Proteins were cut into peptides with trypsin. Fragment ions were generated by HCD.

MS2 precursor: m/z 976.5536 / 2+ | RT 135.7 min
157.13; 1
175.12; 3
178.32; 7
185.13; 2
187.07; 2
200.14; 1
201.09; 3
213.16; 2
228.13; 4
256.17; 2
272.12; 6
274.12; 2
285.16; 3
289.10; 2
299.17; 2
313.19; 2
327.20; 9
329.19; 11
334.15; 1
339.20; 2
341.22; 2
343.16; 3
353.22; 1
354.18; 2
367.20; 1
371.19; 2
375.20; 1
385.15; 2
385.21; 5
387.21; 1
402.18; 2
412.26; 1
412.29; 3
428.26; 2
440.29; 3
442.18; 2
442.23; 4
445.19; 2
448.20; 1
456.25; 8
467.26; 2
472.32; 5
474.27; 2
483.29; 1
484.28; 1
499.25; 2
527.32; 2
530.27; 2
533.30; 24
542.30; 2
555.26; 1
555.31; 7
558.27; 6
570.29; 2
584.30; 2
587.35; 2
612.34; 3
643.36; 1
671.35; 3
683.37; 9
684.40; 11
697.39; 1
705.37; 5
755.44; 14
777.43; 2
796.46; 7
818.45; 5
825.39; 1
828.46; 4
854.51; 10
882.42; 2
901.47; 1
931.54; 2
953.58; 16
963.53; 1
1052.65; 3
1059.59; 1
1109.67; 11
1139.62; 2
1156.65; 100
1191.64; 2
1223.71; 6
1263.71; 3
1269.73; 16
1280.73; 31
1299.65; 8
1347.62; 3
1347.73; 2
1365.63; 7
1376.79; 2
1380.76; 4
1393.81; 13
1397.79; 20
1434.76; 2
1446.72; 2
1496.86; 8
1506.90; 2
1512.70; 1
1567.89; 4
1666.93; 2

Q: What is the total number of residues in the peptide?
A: Number of residues: 18.

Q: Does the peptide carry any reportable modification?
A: No modifications to list.

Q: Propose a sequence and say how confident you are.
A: AIAEAVQIPQILYNVPGR (prob. 0.99)

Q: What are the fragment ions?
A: 175.12 is y1 | 329.19 is y3 | 428.26 is y4 | 542.30 is y5 | 705.37 is y6 | 818.45 is y7 | 931.54 is y8 | 1059.59 is y9 | 1156.65 is y10 | 1269.73 is y11 | 1397.79 is y12 | 1496.86 is y13 | 1567.89 is y14 | 185.13 is b2 | 256.17 is b3 | 385.21 is b4 | 456.25 is b5 | 555.31 is b6 | 683.37 is b7 | 796.46 is b8 | 1139.62 is y10-17 | 1380.76 is y12-17 | 367.20 is b4-18 | 157.13 is a2 | 527.32 is a6 | 200.14 is internal-VQ-28 | 201.09 is internal-AE | 228.13 is internal-VQ | 272.12 is internal-AEA | 299.17 is internal-AVQ | 339.20 is internal-QIP | 341.22 is internal-VQI | 371.19 is internal-AEAV | 412.26 is internal-AVQI | 467.26 is internal-QIPQ

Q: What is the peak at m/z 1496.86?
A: That peak, m/z 1496.86, is y13: the last 13 residues (VQIPQILYNVPGR), charge 1+.

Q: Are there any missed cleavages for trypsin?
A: Missed sites: 0.